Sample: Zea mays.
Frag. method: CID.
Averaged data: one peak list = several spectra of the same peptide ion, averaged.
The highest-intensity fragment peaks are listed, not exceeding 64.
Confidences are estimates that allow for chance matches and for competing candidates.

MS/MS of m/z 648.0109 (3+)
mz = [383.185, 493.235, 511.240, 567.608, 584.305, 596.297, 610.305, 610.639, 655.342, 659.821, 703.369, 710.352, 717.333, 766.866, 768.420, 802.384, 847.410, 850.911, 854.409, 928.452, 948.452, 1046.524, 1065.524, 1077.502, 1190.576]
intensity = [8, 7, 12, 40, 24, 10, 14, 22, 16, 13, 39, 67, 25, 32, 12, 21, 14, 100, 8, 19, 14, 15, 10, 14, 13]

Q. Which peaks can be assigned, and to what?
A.
* 710.352 = y5
* 847.410 = y6
* 948.452 = y7
* 1077.502 = y8
* 1190.576 = y9
* 659.821 = y10 2+
* 717.333 = y11 2+
* 766.866 = y12 2+
* 802.384 = y13 2+
* 850.911 = y14 2+
* 567.608 = y14 3+
* 610.305 = y15 3+
* 383.185 = int. PAVN(deam)
* 511.240 = int. PAVN(deam)Q
* 610.639 = y15 3+ M+1

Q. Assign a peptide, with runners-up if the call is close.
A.
* IKPAVN(deam)QIETHPYFQR - 0.90
* IKPAVNQ(deam)IETHPYFQR - 0.10
Positional isomers that this scan does not fully resolve.